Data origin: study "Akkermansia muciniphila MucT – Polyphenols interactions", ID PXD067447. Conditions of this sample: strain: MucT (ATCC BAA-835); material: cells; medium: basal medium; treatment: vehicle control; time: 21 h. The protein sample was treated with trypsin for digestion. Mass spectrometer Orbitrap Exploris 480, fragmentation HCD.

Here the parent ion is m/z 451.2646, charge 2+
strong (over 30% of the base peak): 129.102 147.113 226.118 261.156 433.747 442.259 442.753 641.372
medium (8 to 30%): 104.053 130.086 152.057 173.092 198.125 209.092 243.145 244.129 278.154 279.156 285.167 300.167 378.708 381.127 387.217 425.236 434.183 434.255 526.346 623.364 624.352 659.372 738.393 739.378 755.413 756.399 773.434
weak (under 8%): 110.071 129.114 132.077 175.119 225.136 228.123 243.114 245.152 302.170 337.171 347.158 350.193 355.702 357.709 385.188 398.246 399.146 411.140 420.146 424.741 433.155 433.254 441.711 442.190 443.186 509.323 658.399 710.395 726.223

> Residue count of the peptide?
Number of residues: 7.

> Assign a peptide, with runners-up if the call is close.
  QRIKDNK (0.99)

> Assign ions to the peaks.
y1-18	129.102
p-17^2+	442.753
b5	641.372
p-18^2+	442.259
y2	261.156
y1	147.113
b6	755.413
y2-18	243.145
b6-17	738.393
y1-17	130.086
b4	526.346
b5-18	623.364
y2-17	244.129
b2	285.167
immonium R	129.114
b4-17	509.323

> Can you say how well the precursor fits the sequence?
By calculation the m/z is 451.2643, which means an error of +0.6 ppm.